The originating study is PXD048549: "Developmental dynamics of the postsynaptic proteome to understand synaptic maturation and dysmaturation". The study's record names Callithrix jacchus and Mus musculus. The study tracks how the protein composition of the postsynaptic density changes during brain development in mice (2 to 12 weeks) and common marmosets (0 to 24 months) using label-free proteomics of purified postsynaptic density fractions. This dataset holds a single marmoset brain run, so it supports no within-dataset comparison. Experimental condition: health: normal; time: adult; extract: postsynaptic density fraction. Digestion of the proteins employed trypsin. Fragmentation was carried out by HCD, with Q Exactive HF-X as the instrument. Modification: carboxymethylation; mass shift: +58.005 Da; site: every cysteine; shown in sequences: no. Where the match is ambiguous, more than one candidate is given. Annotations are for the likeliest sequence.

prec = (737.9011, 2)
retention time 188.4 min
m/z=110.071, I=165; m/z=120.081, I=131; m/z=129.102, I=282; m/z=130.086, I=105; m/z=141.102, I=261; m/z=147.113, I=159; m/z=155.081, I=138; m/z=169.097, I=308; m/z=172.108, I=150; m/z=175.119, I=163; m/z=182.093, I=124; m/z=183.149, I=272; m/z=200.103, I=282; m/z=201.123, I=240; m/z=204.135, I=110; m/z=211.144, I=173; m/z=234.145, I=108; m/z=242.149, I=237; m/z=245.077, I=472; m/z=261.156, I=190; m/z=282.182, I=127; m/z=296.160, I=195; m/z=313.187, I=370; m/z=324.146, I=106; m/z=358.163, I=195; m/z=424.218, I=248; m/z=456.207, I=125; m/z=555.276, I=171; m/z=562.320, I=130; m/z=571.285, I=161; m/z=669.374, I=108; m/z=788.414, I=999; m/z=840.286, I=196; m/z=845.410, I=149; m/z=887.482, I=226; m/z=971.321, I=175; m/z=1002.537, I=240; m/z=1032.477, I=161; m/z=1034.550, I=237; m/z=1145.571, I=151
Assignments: 147.113 -> y1, 234.145 -> y2, 562.320 -> y5, 788.414 -> y7, 887.482 -> y8, 1034.550 -> y9, 200.103 -> b2, 313.187 -> b3, 129.102 -> y1-H2O, 130.086 -> y1-NH3, 182.093 -> b2-H2O, 296.160 -> b3-NH3, 424.218 -> b4-NH3, 571.285 -> b5-NH3, 669.374 -> b6-H2O, 172.108 -> a2, 242.149 -> int LQ, 456.207 -> int PETQ, 555.276 -> int PETQV, 120.081 -> Imm-F
Likeliest peptide: QALQFVPETQVSK
Estimated probability: 99%
Mods: none
Elemental formula: C66H107N17O21
Mass error: +3.3 ppm
Explained intensity: 53%
Cleavages seen: 8 of 12
Species: Callithrix jacchus
Precursor neutral mass: 1473.788 Da
Cleavage: one end was not made by the enzyme
Order taken from the database: Q1-A2, P7-E8, T9-V11